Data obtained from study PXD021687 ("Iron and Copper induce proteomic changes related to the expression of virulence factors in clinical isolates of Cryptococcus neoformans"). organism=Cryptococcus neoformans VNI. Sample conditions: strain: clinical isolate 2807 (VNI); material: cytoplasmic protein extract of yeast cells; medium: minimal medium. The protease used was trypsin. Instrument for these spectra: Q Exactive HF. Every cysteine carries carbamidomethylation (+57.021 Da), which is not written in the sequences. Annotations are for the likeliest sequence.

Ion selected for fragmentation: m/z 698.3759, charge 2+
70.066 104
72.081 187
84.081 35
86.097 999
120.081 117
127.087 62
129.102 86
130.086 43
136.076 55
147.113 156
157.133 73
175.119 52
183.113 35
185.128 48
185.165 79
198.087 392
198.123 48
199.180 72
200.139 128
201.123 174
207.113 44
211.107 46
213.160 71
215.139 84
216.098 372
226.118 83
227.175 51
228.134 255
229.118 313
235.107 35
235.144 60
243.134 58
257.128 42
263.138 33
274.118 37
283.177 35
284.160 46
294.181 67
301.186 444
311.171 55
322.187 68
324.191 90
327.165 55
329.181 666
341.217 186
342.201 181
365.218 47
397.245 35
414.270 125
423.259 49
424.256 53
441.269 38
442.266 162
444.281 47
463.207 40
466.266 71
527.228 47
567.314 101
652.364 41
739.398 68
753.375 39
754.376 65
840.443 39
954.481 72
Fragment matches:
  72.08 V immonium
  84.08 K-17 immonium
  86.10 L/I immonium
  120.08 F immonium
  129.10 y1-18
  130.09 y1-17
  147.11 y1
  157.13 internal AI-28
  183.11 internal VT-18
  185.13 internal AI
  198.09 b3-18
  199.18 internal II-28
  200.14 internal IN-28
  201.12 internal VT
  216.10 b3
  227.18 internal II
  228.13 internal IN
  294.18 y2
  301.19 a4
  311.17 b4-18
  329.18 b4
  341.22 internal IIN
  365.22 y3
  414.27 a5
  424.26 b5-18
  442.27 b5
  466.27 y4
  652.36 y6
  739.40 y7
  840.44 y8
  954.48 y9
Top hit: GSAIINTSSVTAFK
Probability correct: 99%
Modifications: none
Chemical formula: C61H102N16O21
Share of listed intensity explained: 70%
Bond coverage: 10 of 13
From protein: Oxidoreductase (CNAG_01102, J9VR10)
Position in protein: 225-238
Observed mass: 1394.737 Da
Residues whose order the peaks leave open: G1-A3, S9-V10